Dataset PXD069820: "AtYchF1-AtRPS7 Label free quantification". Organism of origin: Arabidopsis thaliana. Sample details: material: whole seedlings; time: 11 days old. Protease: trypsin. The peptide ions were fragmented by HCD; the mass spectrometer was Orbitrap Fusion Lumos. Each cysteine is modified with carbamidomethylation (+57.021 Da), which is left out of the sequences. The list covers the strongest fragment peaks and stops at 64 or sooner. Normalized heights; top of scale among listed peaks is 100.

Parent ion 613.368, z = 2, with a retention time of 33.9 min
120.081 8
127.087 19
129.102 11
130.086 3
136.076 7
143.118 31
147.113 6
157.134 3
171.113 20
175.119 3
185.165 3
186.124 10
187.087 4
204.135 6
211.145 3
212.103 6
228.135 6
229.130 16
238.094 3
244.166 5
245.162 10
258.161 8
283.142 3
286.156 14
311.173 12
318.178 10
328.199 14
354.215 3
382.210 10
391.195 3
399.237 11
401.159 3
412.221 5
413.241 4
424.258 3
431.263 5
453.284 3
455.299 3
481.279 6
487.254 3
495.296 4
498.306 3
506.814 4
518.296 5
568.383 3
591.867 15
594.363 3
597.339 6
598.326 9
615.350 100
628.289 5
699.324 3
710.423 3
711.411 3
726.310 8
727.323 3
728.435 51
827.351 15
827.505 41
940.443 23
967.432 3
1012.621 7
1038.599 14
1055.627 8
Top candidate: AVGK[Carbamyl]VLPSLNGK
Confidence: 90%
PTMs: carbamylation on K4
Molecular formula: C54H96N16O16
Intensity explained: 65%
Cleavages seen: 10 of 11
Order taken from the database: A1-V2
Fragment matches:
- y1, 147.113
- y2, 204.135
- y3, 318.178
- y4, 431.263
- y5, 518.296
- y6, 615.350
- y7, 728.435
- y8, 827.505
- y10, 1055.627
- b2, 171.113
- b3, 228.135
- b4, 399.237
- b5, 498.306
- y1-H2O, 129.102
- y1-NH3, 130.086
- y2-H2O, 186.124
- y6-H2O, 597.339
- y6-NH3, 598.326
- y7-H2O, 710.423
- y7-NH3, 711.411
- y10-NH3, 1038.599
- b4-NH3, 382.210
- b5-NH3, 481.279
- b6-NH3, 594.363
- a2, 143.118
- internal LP, 211.145
- internal GK[Carbamyl], 229.130
- internal VGK[Carbamyl], 328.199
- internal PSLN, 412.221